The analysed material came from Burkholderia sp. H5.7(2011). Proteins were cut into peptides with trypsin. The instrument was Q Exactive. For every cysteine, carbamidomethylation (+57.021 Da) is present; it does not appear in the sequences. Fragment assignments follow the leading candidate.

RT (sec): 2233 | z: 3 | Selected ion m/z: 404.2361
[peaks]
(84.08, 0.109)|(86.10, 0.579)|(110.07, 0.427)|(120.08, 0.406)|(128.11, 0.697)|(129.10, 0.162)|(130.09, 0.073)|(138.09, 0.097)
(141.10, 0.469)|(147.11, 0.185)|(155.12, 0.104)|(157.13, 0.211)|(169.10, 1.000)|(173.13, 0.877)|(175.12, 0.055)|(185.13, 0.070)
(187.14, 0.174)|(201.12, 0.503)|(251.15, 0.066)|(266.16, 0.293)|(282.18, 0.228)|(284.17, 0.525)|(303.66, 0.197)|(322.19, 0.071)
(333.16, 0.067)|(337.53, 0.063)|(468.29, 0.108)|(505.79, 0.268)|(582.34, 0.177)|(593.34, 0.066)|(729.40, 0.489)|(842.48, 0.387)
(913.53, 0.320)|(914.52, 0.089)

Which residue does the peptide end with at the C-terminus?
K, lysine.

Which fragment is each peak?
169.10 = int. PA; 173.13 = a2; 86.10 = imm(L/I); 284.17 = y2; 201.12 = b2; 729.40 = y6; 141.10 = int. PA-28; 110.07 = imm(H); 120.08 = imm(F); 842.48 = y7; 913.53 = y8; 266.16 = y2-18; 505.79 = y9^2; 282.18 = int. PAI; 157.13 = int. AI-28; 147.11 = y1; 582.34 = y5; 129.10 = y1-18; 84.08 = imm(K-17); 468.29 = y4; 130.09 = y1-17; 322.19 = int. AIH; 185.13 = int. AI; 333.16 = int. FNA; 251.15 = int. IH; 337.53 = y9^3

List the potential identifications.
#1 VTPAIFNAIHK | confident, 99%